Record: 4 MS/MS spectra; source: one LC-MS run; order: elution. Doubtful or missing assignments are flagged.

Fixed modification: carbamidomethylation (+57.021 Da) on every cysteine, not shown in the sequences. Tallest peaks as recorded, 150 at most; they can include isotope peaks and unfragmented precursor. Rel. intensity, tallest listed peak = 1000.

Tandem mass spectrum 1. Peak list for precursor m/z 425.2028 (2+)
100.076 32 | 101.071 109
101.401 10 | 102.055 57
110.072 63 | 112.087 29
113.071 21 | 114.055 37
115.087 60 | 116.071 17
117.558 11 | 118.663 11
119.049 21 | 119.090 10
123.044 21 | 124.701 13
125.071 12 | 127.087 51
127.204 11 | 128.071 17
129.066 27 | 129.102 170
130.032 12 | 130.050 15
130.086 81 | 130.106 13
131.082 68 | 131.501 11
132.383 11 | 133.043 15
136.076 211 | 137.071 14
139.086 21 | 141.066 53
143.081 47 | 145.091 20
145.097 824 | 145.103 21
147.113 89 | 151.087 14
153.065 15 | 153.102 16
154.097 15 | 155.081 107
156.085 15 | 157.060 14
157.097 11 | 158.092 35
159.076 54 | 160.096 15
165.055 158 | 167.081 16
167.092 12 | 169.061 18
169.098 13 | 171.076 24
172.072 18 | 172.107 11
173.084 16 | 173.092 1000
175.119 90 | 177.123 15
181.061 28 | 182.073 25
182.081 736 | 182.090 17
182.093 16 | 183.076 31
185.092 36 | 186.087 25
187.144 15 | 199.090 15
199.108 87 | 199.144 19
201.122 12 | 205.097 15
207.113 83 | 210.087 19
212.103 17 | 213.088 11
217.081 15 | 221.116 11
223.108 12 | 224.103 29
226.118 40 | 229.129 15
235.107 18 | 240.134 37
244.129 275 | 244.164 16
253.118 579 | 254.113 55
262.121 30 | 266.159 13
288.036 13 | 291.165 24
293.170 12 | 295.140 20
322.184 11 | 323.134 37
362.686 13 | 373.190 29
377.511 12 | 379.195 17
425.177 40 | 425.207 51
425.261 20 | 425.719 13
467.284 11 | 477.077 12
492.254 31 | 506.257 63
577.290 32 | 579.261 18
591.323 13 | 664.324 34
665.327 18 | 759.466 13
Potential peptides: no reliable match

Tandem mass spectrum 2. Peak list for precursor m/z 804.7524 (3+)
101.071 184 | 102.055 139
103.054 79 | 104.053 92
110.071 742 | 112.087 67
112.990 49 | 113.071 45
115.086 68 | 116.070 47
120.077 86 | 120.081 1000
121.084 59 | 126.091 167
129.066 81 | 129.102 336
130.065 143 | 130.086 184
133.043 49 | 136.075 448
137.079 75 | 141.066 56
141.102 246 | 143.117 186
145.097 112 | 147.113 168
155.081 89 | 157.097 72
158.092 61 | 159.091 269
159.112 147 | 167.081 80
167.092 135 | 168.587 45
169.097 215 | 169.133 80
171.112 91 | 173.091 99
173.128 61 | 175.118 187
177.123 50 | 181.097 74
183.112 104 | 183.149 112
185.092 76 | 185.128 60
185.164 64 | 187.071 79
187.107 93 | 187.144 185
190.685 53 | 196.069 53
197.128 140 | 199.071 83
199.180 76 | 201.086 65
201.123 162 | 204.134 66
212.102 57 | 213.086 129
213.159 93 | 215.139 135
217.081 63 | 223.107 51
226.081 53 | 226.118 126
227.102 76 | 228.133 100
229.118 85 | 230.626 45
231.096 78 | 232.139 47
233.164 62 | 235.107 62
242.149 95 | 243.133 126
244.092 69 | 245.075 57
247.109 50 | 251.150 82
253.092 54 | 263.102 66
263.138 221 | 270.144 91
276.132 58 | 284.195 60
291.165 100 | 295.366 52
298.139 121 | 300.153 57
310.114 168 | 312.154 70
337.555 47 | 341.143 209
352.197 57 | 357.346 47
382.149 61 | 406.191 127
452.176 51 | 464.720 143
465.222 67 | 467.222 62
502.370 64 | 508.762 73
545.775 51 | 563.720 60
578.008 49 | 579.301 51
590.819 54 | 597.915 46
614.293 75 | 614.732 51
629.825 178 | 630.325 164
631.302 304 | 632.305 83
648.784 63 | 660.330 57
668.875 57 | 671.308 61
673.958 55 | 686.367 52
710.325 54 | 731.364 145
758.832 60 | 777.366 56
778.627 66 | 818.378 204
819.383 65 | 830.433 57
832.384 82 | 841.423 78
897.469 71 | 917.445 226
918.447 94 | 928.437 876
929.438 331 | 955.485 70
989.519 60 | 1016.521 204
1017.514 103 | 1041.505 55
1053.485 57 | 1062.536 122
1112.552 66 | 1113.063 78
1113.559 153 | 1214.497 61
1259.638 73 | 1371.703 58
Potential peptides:
1. TIHDFGFVVLELIPAEPQDSGK, high
Mods: none
Intensity explained: 43%
Peak assignments:
* 120.081 = imm(F)
* 928.437 = y9
* 110.071 = imm(H)
* 129.102 = y1-H2O
* 929.438 = y9 13C
* 631.302 = y6
* 917.445 = b8
* 341.143 = internal PQD
* 818.378 = b7
* 1016.521 = b9
* 187.144 = a2
* 101.071 = imm(Q)
* 130.086 = y1-NH3
* 629.825 = b11²⁺
* 147.113 = y1
* 630.325 = b11²⁺ 13C
* 464.720 = y9²⁺
* 197.128 = b2-H2O
* 102.055 = imm(E)
* 215.139 = b2
* 406.191 = y4
* 298.139 = internal PAE
* 291.165 = y3
* 918.447 = b8 13C
* 187.107 = y2-NH3
* 632.305 = y6 13C
* 614.293 = b5
* 508.762 = b9²⁺
* 465.222 = y9²⁺ 13C
* 204.134 = y2
* 819.383 = b7 13C
* 467.222 = b4
* 671.308 = b6
* 121.084 = imm(F) 13C
* 352.197 = b3
* 1041.505 = y10
* 686.367 = b12²⁺

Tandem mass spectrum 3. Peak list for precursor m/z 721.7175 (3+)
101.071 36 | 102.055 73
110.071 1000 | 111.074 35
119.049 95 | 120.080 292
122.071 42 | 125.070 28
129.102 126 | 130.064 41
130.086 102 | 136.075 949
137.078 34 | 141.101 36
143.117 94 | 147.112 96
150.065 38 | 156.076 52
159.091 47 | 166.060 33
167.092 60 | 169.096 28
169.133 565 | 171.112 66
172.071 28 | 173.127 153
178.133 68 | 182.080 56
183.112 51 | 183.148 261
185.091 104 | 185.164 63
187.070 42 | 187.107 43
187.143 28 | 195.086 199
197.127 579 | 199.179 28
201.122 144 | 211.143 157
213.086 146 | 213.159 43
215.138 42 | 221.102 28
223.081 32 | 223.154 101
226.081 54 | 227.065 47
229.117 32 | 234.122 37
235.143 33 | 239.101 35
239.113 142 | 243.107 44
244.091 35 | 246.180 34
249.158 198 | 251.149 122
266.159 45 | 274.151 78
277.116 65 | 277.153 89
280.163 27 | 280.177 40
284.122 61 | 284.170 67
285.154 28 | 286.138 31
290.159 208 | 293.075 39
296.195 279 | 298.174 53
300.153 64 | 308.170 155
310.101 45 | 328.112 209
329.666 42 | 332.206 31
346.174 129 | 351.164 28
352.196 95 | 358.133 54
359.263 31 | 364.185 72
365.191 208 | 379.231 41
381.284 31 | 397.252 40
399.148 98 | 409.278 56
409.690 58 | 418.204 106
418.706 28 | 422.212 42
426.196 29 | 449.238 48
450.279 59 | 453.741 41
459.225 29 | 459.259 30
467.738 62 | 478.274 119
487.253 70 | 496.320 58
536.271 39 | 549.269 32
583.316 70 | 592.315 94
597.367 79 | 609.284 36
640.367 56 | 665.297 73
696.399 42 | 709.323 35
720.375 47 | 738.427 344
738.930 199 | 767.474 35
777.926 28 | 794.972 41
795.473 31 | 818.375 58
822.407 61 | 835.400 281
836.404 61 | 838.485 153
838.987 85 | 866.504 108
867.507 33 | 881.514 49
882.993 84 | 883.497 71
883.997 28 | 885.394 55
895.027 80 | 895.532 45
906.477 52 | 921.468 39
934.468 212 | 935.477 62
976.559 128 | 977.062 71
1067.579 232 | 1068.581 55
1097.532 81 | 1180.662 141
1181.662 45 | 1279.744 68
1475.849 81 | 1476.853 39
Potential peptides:
1. DPDAPIFEIADIGLIADLHK, high
Mods: none
Intensity explained: 23%
Peak assignments:
* 110.071 = imm(H)
* 120.080 = imm(F)
* 328.112 = b3
* 213.086 = b2
* 129.102 = y1-H2O
* 866.504 = y8
* 185.091 = a2
* 130.086 = y1-NH3
* 399.148 = b4
* 147.112 = y1
* 882.993 = y16²⁺
* 102.055 = imm(E)
* 883.497 = y16²⁺ 13C
* 487.253 = internal PIFE
* 583.316 = y5
* 284.170 = y2
* 300.153 = internal IAD
* 284.122 = internal PDA
* 885.394 = b8
* 310.101 = b3-H2O
* 266.159 = y2-H2O
* 696.399 = y6
* 397.252 = y3
* 609.284 = b6
* 111.074 = imm(H) 13C
* 867.507 = y8 13C
* 286.138 = internal DIG
* 777.926 = y14²⁺
* 883.997 = y16²⁺ 13C2
Likely interfering peptide: GLHGINQDVYLSLPVVLGENGITHIVK/4 at m/z 722.15, with b2 171.112, y2 246.180, b3 308.170, y3 359.263, b4 365.191, b5 478.274, y4 496.320, b6 592.315, y5 597.367, b7 720.375, y7 767.474, b8 835.400, y8 881.514, b9 934.468, y10 1067.579, b10 1097.532, y11 1180.662, y14 1475.849

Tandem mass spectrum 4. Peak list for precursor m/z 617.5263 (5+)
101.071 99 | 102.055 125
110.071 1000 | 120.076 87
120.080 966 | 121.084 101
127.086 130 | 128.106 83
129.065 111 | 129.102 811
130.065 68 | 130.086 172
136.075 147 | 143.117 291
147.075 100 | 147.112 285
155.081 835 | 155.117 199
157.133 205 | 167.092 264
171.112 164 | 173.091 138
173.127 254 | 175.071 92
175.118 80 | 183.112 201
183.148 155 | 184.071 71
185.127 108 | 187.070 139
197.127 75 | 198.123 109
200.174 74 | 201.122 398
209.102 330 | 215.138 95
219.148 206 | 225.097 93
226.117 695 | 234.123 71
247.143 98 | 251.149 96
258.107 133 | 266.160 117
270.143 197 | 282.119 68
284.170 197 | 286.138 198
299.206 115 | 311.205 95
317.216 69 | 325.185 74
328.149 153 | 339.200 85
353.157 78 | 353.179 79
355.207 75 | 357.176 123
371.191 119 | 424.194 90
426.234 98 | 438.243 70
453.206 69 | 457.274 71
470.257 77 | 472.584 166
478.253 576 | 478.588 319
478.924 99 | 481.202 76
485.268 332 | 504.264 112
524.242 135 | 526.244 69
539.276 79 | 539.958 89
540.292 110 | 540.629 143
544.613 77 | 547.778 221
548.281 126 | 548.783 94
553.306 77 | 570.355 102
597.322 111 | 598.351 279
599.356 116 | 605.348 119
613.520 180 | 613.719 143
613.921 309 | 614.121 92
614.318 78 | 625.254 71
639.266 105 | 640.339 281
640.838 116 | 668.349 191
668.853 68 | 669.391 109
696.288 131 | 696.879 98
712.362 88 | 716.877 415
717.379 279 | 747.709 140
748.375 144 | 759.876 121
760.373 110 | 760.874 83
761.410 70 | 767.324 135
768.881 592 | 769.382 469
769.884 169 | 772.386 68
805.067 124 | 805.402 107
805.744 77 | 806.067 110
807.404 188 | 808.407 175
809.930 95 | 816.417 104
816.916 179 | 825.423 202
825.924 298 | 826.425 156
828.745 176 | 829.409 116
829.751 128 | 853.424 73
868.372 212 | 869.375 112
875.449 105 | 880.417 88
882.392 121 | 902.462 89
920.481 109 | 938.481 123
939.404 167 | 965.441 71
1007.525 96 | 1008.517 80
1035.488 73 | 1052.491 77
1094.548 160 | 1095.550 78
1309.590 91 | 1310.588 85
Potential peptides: unassigned

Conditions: Organism: Brugia malayi. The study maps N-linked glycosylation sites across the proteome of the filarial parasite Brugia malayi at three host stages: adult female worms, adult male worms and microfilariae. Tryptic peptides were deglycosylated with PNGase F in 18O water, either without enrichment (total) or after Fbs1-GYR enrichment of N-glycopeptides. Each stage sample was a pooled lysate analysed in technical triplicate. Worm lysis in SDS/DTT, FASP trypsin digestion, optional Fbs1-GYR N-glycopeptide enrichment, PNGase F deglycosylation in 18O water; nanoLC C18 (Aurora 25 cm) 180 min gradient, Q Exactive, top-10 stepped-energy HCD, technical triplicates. enzyme=trypsin. Data were collected with HCD fragmentation on Q Exactive.